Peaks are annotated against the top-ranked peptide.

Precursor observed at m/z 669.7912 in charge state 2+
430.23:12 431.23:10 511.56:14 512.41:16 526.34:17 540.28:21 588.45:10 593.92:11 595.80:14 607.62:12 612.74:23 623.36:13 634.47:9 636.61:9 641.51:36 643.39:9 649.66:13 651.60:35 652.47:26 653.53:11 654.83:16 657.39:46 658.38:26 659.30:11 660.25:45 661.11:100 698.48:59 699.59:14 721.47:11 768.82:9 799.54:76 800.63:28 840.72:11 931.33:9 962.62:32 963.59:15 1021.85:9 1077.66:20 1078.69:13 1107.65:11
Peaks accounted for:
y4+	526.34
y5+	641.51
y6+	698.48
y7+	799.54
y8+	962.62
y9+	1077.66
b5+	540.28
b10+	1107.65
a5+	512.41
b6-H2O+ or y5-H2O+	623.36
p-H2O++	661.11
y6+ isotope	699.59
y7+ isotope	800.63
y8+ isotope	963.59
y9+ isotope	1078.69
Best candidate: GGFDYTGDFFGR, 0.99
Mods: none; Chemical formula: C62H79N15O19; Monoisotopic mass: 1337.5677 Da; Bond coverage: 7 of 11; Precursor neutral mass: 1337.568 Da

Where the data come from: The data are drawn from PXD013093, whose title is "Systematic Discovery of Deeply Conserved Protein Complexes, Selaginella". Source species: Selaginella moellendorffii. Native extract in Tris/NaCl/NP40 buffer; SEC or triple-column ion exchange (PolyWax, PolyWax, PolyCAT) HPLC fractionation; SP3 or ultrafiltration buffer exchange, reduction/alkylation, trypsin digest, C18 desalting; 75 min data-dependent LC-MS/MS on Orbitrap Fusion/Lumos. Conditions of this sample: run type: fraction series; material: green tissue; extract: native protein extract, size exclusion chromatography; fraction: SEC fraction 06. Proteins were digested with trypsin. Source instrument: Orbitrap Fusion Lumos. Fragments were measured at unit resolution, so match them within 0.5 m/z.